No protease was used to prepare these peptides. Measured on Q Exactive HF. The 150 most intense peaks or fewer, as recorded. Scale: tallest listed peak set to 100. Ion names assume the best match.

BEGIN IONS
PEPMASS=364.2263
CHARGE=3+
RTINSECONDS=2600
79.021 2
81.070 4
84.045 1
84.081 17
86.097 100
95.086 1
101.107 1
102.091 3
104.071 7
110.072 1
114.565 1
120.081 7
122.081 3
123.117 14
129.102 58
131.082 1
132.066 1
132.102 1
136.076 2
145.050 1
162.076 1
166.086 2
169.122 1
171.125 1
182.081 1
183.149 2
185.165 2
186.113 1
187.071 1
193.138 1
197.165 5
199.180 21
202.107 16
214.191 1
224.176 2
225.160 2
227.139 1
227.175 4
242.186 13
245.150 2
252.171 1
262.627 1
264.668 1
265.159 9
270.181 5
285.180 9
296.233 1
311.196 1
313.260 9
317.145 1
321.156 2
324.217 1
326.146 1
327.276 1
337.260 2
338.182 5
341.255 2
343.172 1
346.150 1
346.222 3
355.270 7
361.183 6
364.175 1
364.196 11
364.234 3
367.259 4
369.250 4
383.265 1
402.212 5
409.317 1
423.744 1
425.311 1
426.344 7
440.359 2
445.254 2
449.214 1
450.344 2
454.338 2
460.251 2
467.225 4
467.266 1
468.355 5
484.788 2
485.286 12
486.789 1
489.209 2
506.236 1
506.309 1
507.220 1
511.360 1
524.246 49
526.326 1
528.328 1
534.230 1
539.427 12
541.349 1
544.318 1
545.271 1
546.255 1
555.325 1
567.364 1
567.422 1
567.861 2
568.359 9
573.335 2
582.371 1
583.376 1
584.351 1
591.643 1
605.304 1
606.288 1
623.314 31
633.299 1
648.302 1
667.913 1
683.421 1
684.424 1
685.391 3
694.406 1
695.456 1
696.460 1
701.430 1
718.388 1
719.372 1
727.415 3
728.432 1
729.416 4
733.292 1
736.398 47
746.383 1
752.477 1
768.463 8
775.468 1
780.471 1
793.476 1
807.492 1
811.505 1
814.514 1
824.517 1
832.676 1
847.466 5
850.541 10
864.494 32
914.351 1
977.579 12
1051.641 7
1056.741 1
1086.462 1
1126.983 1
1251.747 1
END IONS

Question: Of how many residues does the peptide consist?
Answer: It has 9 residues.

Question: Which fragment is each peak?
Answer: y1 (182.08); y2 (338.18); y3 (467.23); y4 (524.25); y4 2+ (262.63); y5 (623.31); y6 (736.40); y7 (864.49); y8 (977.58); b2 (227.18); b3 (355.27); b4 (468.36); b5 (567.42); y2-NH3 (321.16); y3-H2O (449.21); y4-H2O (506.24); y4-NH3 (507.22); y5-H2O (605.30); y5-NH3 (606.29); y6-H2O (718.39); y6-NH3 (719.37); y7-NH3 (847.47); y7-H2O 2+ (423.74); b3-H2O (337.26); b4-H2O (450.34); a2 (199.18); a3 (327.28); a4 (440.36); a5 (539.43); int(GE) (187.07); int(IK-CO) (214.19); int(IK) (242.19); int(LVG) (270.18); int(KLV) (341.26); int(GER) (343.17); int(IKLV) (454.34); imm E-H2O (84.05); imm K-NH3 (84.08); imm L/I (86.10); imm K (101.11); imm Y (136.08)

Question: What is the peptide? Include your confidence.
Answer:
1. LIKLVGERY (high, 99%)

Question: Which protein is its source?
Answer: Small ribosomal subunit protein mS35 (MRPS35, P82673, Homo sapiens), residues 190 to 198.

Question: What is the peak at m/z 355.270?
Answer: The peak at m/z 355.270 is the ion b3, which here means the first 3 residues (LIK), charge 1+.